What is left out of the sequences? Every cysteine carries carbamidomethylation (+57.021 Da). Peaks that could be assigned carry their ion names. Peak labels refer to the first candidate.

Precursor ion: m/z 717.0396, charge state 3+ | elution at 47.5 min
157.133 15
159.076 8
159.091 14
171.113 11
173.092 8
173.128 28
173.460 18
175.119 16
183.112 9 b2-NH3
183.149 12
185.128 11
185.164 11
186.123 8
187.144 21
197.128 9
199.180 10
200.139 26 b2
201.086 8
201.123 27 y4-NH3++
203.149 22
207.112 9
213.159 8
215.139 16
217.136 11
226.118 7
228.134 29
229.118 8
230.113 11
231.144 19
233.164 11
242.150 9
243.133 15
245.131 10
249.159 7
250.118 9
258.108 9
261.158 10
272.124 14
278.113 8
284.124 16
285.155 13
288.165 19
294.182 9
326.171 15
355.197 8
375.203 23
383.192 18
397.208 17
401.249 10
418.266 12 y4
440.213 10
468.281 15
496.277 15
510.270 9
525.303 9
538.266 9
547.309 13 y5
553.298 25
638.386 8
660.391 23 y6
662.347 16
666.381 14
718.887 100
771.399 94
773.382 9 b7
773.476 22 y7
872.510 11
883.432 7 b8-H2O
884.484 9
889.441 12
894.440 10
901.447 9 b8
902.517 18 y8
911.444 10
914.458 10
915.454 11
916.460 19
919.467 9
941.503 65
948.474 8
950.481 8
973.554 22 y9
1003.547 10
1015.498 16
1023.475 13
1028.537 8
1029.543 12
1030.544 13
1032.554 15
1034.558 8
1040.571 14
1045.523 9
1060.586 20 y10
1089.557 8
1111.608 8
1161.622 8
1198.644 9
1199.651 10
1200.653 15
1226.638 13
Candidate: KAPAFEEQSTSAEILETGIK
ID confidence: very likely
Mods: none
Calculated mass: 2148.0950 Da
Precursor mass error: +0.9 ppm
Backbone bonds with an ion: 10 of 19

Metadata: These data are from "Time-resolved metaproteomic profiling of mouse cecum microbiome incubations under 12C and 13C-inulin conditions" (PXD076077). Protein cleavage by trypsin. Which instrument and fragmentation? Orbitrap Fusion and HCD.